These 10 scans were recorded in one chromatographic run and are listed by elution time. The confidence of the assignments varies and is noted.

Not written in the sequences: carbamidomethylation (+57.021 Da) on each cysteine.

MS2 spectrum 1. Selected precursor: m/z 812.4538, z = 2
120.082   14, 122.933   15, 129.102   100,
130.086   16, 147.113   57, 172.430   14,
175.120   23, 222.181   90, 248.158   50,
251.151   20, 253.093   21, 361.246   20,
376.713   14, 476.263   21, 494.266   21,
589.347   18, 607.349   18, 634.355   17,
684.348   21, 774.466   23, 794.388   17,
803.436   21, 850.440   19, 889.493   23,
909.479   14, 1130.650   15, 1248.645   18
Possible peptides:
* IKDHLQN[Deamidated]GKLDLTK: 99%
PTMs: deamidation on N7
Monoisotopic mass: 1622.8992 Da
Bonds covered: 10 of 13
Organism: Mus musculus
Observed mass: 1622.893 Da
Fragment matches: 147.113 = y1; 248.158 = y2; 361.246 = y3; 476.263 = y4; 589.347 = y5; 774.466 = y7; 889.493 = y8; 1130.650 = y10; 634.355 = y11++; 494.266 = b4; 607.349 = b5; 850.440 = b7; 129.102 = y1-H2O; 130.086 = y1-NH3; 803.436 = p-H2O++; 253.093 = int. DH

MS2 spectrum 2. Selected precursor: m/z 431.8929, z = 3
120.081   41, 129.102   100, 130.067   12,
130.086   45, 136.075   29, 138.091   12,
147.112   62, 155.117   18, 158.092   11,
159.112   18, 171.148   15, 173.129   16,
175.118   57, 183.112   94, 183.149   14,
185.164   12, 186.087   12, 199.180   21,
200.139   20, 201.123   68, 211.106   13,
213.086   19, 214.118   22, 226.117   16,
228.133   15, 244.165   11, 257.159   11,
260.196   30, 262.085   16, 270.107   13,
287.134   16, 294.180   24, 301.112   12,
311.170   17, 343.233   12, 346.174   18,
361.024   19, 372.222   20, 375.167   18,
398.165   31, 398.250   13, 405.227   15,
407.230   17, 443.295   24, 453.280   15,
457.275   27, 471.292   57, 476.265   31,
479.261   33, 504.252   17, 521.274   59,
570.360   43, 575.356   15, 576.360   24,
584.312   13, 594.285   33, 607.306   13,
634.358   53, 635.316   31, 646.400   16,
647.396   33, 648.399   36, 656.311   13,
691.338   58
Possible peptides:
* RAVAEGTMAMVR selected as M+2: 90%
PTMs: none
Monoisotopic mass: 1290.6537 Da
Bonds covered: 6 of 11
Organism: Mus musculus
Observed mass: 1292.657 Da (M+2 peak)
Fragment matches: 175.118 = y1; 405.227 = y3; 476.265 = y4; 607.306 = y5; 398.250 = b4; 584.312 = b6; 158.092 = y1-NH3; 257.159 = y2-NH3

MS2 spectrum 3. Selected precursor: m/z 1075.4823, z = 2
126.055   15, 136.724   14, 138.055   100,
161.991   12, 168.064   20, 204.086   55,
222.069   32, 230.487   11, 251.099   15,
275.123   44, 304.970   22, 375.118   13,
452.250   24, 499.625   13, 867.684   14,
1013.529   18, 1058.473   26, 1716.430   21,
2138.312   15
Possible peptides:
* HHHHRGSDGDPGACVPGDLK selected as M+1: 30%
Observed mass: 2148.950 Da (M+1 peak)
Fragment matches: 1013.529 = y10; 275.123 = b2

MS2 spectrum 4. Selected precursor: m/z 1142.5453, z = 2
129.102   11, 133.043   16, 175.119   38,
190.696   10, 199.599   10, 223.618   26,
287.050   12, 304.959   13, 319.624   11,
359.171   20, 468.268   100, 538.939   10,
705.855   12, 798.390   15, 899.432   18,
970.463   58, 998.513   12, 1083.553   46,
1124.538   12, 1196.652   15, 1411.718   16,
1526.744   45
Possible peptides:
* VVCFNHDNTLLATGGTDGHVR selected as M+1: 99%
PTMs: only the fixed ones
Monoisotopic mass: 2282.0862 Da
Bonds covered: 10 of 20
Organism: Mus musculus
Observed mass: 2283.076 Da (M+1 peak)
Fragment matches: 175.119 = y1; 468.268 = y4; 798.390 = y8; 899.432 = y9; 970.463 = y10; 1083.553 = y11; 1196.652 = y12; 1411.718 = y14; 1526.744 = y15; 359.171 = b3; 133.043 = imm(C(cam))

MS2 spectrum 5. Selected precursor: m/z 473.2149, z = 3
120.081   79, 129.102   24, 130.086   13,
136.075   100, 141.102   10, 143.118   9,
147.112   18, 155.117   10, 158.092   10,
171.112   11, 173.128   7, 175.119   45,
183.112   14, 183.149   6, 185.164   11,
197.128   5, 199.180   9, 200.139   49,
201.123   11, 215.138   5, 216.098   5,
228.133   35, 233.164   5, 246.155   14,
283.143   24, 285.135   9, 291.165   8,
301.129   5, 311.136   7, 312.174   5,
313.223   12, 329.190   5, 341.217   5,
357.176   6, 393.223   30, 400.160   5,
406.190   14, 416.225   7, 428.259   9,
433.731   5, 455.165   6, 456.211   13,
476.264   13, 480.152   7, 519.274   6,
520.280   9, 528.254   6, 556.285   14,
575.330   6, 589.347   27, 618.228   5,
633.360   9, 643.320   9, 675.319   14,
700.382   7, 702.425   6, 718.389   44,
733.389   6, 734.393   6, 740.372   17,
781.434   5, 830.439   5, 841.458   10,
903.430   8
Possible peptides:
* NDFHYPSYFAR selected as M+1: 99%
PTMs: none
Monoisotopic mass: 1415.6258 Da
Bonds covered: 7 of 10
Organism: Mus musculus
Observed mass: 1416.623 Da (M+1 peak)
Fragment matches: 175.119 = y1; 246.155 = y2; 393.223 = y3; 556.285 = y4; 643.320 = y5; 740.372 = y6; 903.430 = y7; 158.092 = y1-NH3; 400.160 = int. DFH; 120.081 = imm(F); 136.075 = imm(Y)

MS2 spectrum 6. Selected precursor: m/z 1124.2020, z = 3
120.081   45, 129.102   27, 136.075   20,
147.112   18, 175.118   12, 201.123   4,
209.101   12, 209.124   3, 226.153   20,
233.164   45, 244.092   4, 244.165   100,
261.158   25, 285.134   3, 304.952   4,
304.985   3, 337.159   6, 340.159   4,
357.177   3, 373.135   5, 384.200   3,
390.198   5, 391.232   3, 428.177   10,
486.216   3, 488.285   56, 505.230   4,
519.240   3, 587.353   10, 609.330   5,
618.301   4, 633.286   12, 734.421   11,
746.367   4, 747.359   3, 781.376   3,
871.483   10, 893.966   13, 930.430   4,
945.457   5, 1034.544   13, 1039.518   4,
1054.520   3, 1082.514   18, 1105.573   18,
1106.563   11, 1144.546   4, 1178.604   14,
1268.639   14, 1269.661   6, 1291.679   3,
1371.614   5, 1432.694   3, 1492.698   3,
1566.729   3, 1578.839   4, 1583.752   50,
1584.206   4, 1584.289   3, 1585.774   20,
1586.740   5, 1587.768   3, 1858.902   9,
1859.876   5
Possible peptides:
* FLEDQIAQHPETTPSENYYAYHFVPFPK selected as M+2: 95%
* FLEDQIAQHPETTPSEN[Deamidated]YYAYHFVPFPK selected as M+1: 5%
PTMs: none
Monoisotopic mass: 3367.5826 Da
Bonds covered: 17 of 27
Organism: Mus musculus
Observed mass: 3369.584 Da (M+2 peak)
Fragment matches (top candidate): 147.112 = y1; 244.165 = y2; 391.232 = y3; 488.285 = y4; 587.353 = y5; 734.421 = y6; 871.483 = y7; 1034.544 = y8; 1105.573 = y9; 1268.639 = y10; 1432.694 = y24++; 261.158 = b2; 390.198 = b3; 505.230 = b4; 633.286 = b5; 746.367 = b6; 945.457 = b8; 1082.514 = b9; 129.102 = y1-H2O; 226.153 = y2-H2O; 1492.698 = b13-H2O; 233.164 = a2; 244.092 = int. DQ; 285.134 = int. HF; 337.159 = int. AQH; 357.177 = int. DQI; 373.135 = int. EDQ; 384.200 = int. HFV; 428.177 = int. PSEN; 486.216 = int. LEDQ; 120.081 = imm(F); 136.075 = imm(Y)

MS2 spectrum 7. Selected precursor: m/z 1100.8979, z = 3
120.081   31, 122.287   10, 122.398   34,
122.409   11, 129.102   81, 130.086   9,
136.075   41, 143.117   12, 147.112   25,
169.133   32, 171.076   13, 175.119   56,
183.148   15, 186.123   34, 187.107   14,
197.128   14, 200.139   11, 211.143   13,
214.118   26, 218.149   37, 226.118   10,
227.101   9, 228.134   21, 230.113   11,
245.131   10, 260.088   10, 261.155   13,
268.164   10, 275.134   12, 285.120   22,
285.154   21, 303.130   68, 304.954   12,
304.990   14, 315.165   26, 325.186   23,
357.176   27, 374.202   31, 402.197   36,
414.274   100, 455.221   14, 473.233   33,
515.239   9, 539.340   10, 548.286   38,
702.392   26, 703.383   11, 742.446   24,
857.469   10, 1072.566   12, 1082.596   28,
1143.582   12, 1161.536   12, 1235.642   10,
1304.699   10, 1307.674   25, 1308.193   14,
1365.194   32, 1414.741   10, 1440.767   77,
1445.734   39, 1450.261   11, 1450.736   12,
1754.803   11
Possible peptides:
* STNVAVDSGGFDELGGLLKPTVASQN[Deamidated]QSLPVAK: 90%
PTMs: deamidation on N26
Monoisotopic mass: 3299.6885 Da
Bonds covered: 14 of 32
Organism: Mus musculus
Observed mass: 3299.672 Da
Fragment matches: 147.112 = y1; 218.149 = y2; 414.274 = y4; 742.446 = y7; 857.469 = y8; 1072.566 = y10; 1143.582 = y11; 1440.767 = y14; 1235.642 = y24++; 1307.674 = y26++; 1365.194 = y27++; 1414.741 = y28++; 1450.261 = y29++; 303.130 = b3; 402.197 = b4; 473.233 = b5; 129.102 = y1-H2O; 130.086 = y1-NH3; 200.139 = y2-H2O; 171.076 = b2-H2O; 285.120 = b3-H2O; 455.221 = b5-H2O; 275.134 = a3; 374.202 = a4; 169.133 = int. PV-CO; 183.148 = int. LP-CO; 186.123 = int. NV-CO; 197.128 = int. PV; 211.143 = int. LP; 214.118 = int. NV; 228.134 = int. LGG; 260.088 = int. DSG; 268.164 = int. PVA; 285.154 = int. NVA; 315.165 = int. TNV; 357.176 = int. ELGG; 120.081 = imm(F)

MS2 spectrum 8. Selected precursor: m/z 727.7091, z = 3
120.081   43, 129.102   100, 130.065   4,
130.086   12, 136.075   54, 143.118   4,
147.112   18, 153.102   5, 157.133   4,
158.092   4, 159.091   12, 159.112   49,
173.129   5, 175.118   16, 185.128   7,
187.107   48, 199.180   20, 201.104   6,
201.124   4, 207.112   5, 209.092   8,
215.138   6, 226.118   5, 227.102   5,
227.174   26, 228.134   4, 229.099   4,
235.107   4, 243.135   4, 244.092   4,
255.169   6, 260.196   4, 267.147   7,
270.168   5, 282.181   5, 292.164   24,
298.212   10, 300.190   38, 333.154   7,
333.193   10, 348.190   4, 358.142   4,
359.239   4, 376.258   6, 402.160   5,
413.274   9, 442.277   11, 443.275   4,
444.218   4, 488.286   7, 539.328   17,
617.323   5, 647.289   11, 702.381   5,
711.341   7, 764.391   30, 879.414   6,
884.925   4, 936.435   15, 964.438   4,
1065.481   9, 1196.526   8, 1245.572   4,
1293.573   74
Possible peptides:
* SVLLLAYKPMEGN[Deamidated]FEEIAR: 99%
PTMs: deamidation on N13
Monoisotopic mass: 2180.1187 Da
Bonds covered: 14 of 18
Organism: Mus musculus
Observed mass: 2180.105 Da
Fragment matches: 175.118 = y1; 359.239 = y3; 488.286 = y4; 617.323 = y5; 764.391 = y6; 879.414 = y7; 936.435 = y8; 1065.481 = y9; 1196.526 = y10; 1293.573 = y11; 647.289 = y11++; 711.341 = y12++; 884.925 = y15++; 187.107 = b2; 300.190 = b3; 413.274 = b4; 158.092 = y1-NH3; 282.181 = b3-H2O; 159.112 = a2; 157.133 = int. LA-CO; 185.128 = int. LA; 199.180 = int. LL-CO; 201.104 = int. PM-CO; 207.112 = int. AY-CO; 215.138 = int. EI-CO; 227.174 = int. LL; 229.099 = int. PM; 235.107 = int. AY; 243.135 = int. EI; 292.164 = int. YK; 298.212 = int. LLA; 348.190 = int. LAY; 358.142 = int. PME; 120.081 = imm(F); 136.075 = imm(Y)

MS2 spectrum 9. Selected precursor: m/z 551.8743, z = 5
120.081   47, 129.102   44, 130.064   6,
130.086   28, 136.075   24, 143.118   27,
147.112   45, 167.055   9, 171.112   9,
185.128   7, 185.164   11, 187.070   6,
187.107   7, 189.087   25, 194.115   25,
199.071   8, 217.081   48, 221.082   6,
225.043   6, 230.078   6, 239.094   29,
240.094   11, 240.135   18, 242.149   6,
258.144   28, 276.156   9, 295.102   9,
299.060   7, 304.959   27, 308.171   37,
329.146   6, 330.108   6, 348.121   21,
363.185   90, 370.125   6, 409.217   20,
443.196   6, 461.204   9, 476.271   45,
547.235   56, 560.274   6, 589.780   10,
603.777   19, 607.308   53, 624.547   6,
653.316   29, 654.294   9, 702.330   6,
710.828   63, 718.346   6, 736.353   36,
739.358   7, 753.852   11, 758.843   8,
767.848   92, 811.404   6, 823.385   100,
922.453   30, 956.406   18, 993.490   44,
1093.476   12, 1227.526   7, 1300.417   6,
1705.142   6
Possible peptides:
* IGHTGMETEHIVDNILAVSEMLSEK selected as M+2: 99%
PTMs: none
Monoisotopic mass: 2752.3412 Da
Bonds covered: 18 of 24
Organism: Mus musculus
Observed mass: 2754.335 Da (M+2 peak)
Fragment matches: 147.112 = y1; 276.156 = y2; 363.185 = y3; 476.271 = y4; 607.308 = y5; 736.353 = y6; 823.385 = y7; 922.453 = y8; 993.490 = y9; 171.112 = b2; 308.171 = b3; 409.217 = b4; 956.406 = b9; 1093.476 = b10; 547.235 = b10++; 603.777 = b11++; 653.316 = b12++; 710.828 = b13++; 767.848 = b14++; 129.102 = y1-H2O; 130.086 = y1-NH3; 258.144 = y2-H2O; 718.346 = y6-H2O; 758.843 = b14-H2O++; 143.118 = a2; 185.128 = int. LA; 187.107 = int. VS; 189.087 = int. SE-CO; 199.071 = int. SE-H2O; 217.081 = int. SE; 230.078 = int. DN; 329.146 = int. VDN; 348.121 = int. SEM; 461.204 = int. SEML

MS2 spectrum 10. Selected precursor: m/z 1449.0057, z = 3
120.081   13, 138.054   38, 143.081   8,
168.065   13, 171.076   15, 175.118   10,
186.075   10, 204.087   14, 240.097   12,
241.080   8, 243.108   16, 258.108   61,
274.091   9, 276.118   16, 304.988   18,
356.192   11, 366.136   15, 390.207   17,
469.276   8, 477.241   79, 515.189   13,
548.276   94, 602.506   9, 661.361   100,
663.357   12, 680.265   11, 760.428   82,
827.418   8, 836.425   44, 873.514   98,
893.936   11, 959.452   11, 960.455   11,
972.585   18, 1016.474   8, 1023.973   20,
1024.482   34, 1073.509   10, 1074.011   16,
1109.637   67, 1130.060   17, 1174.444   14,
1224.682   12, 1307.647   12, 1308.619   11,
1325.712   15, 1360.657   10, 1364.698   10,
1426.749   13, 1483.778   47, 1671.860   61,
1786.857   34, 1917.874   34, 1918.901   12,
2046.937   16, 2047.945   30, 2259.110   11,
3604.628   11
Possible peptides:
* STSMSGFSNTEEEQTLNQLLVEMDGMGTTDHVIVLASTNR selected as M+2: 95%
PTMs: none
Monoisotopic mass: 4342.0039 Da
Bonds covered: 21 of 39
Organism: Mus musculus
Observed mass: 4343.995 Da (M+2 peak)
Fragment matches: 175.118 = y1; 390.207 = y3; 477.241 = y4; 548.276 = y5; 661.361 = y6; 760.428 = y7; 873.514 = y8; 972.585 = y9; 1109.637 = y10; 1224.682 = y11; 1325.712 = y12; 663.357 = y12++; 1426.749 = y13; 1483.778 = y14; 1671.860 = y16; 836.425 = y16++; 1786.857 = y17; 893.936 = y17++; 959.452 = y18++; 2046.937 = y19; 1023.973 = y19++; 1073.509 = y20++; 2259.110 = y21; 1130.060 = y21++; 1307.647 = y24++; 276.118 = b3; 827.418 = y16-H2O++; 171.076 = b2-H2O; 258.108 = b3-H2O; 680.265 = b7-H2O; 243.108 = int. NQ; 356.192 = int. LNQ; 469.276 = int. LNQL; 120.081 = imm(F); 1024.482 = y19++ 13C; 1074.011 = y20++ 13C; 2047.945 = y19 13C

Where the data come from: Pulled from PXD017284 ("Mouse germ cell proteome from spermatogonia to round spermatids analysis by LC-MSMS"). The sample was obtained from Mus musculus. The protein sample was treated with trypsin for digestion. Instrument and fragmentation method: Q Exactive HF, HCD.